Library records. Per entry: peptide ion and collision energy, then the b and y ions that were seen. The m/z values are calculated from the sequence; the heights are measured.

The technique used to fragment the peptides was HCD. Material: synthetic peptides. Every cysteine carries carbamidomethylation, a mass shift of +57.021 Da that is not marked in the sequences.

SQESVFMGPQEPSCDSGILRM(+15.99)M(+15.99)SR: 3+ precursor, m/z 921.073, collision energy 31
175.119 11 y1
216.098 100 b2
262.151 4 y2
345.140 43 b3
432.173 17 b4
531.241 8 b5
541.776 7 y9++
556.222 3 y4
678.309 6 b6
679.305 2 y11++
771.347 27 y13++
835.868 4 y14++
948.424 31 y16++
976.935 42 y17++
1042.455 23 y18++
1082.545 8 y9
1115.989 24 y19++
1165.523 5 y20++
1209.039 8 y21++
1273.561 4 y22++

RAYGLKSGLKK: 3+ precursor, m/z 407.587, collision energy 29
147.113 65 y1
275.208 8 y2
330.724 9 y6++
388.724 12 b7++
391.209 8 b3
445.313 11 y4
448.230 59 b4
473.777 12 b9++
532.345 77 y5
537.825 66 b10++
561.314 100 b5
660.440 12 y6
689.409 23 b6
833.463 7 b8
946.547 20 b9

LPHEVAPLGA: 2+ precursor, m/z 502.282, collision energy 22
147.076 78 y2
211.144 6 b2
260.160 5 y3
324.179 1 b6++
348.203 1 b3
357.213 42 y4
372.706 54 b7++
428.250 11 y5
429.248 36 b8++
445.740 1 y9++
457.758 57 b9++
477.246 2 b4
576.314 14 b5
647.351 67 b6
744.404 10 b7
857.488 100 b8
914.509 13 b9

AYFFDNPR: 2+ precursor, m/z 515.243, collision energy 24
175.119 1 y1
235.108 49 b2
272.172 5 y2
324.659 1 y5++
382.176 12 b3
386.215 9 y3
398.193 33 y6++
479.725 6 y7++
501.242 30 y4
529.245 1 b4
644.271 1 b5
648.310 61 y5
758.314 1 b6
795.378 100 y6
958.442 1 y7

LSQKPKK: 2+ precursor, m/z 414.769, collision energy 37
147.113 21 y1
201.123 22 b2
314.711 2 y5++
628.414 73 y5
715.446 100 y6

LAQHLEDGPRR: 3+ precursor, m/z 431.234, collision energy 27
175.119 12 y1
185.128 15 b2
214.640 1 y3++
243.151 100 y4++
300.664 10 y5++
313.187 3 b3
365.186 8 y6++
421.728 34 y7++
428.273 1 y3
450.246 4 b4
485.294 19 y4
490.257 78 y8++
554.286 50 y9++
559.291 3 b10++
563.330 3 b5
589.805 49 y10++
600.321 1 y5
692.373 2 b6
729.364 1 y6
807.400 10 b7
842.448 1 y7

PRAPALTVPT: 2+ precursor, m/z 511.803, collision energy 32
120.066 1 y1
217.118 100 y2
247.148 1 b5++
254.161 2 b2
303.690 1 b6++
316.187 2 y3
325.198 1 b3
354.214 3 b7++
403.748 1 b8++
493.288 4 b5
606.372 5 b6
707.420 21 b7
806.488 51 b8

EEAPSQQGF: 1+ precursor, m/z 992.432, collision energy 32
166.086 13 y1
330.130 13 b3
351.166 22 y3
479.225 11 y4
663.310 100 y6
734.347 24 y7

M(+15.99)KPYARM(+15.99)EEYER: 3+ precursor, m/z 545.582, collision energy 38
175.119 30 y1
276.138 14 b2
304.162 3 y2
467.225 14 y3
514.727 1 y7++
520.239 1 b8++
550.245 6 y8++
596.267 10 y4
631.777 10 y9++
680.304 100 y10++
725.310 5 y5
744.351 3 y11++
872.345 1 y6